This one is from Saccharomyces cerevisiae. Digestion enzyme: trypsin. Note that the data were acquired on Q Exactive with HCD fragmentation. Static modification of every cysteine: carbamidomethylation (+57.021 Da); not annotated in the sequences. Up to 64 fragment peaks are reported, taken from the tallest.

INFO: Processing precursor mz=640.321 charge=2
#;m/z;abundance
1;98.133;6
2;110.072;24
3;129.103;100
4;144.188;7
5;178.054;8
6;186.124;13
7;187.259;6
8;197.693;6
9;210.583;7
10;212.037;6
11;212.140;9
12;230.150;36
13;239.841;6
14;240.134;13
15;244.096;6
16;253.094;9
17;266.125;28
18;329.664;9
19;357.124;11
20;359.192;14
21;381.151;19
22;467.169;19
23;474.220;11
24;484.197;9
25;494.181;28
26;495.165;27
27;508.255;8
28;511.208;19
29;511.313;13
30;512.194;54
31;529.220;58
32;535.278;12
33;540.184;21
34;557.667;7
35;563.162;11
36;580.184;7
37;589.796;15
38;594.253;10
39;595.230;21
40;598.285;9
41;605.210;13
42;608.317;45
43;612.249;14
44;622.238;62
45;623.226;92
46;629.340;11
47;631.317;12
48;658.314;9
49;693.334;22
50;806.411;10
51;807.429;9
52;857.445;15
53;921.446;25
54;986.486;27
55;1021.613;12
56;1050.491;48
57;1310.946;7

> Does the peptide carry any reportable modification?
Yes, oxidation on M10.

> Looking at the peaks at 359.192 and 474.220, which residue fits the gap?
Gap of 115.028 observed, consistent with residue mass 115.027 for aspartate (D).

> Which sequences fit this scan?
TKEDINASVM(+15.99)R
Certainty: near certain, 99%

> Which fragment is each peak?
212.140 = b2-H2O, 230.150 = b2, 359.192 = b3, 474.220 = b4, 508.255 = y4, 589.796 = y10(2+), 608.317 = prec-CH4SO(2+), 629.340 = y6-CH4SO, 631.317 = prec-H2O(2+), 693.334 = y6, 857.445 = y8-CH4SO, 921.446 = y8, 986.486 = y9-CH4SO, 1050.491 = y9

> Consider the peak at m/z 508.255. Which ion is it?
The identity of the m/z 508.255 peak is y4: the last 4 residues (SVMR), charge 1+.

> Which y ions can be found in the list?
y4, y6, y8, y9 and y10.

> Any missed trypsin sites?
Missed cleavage count: 1; located after K2.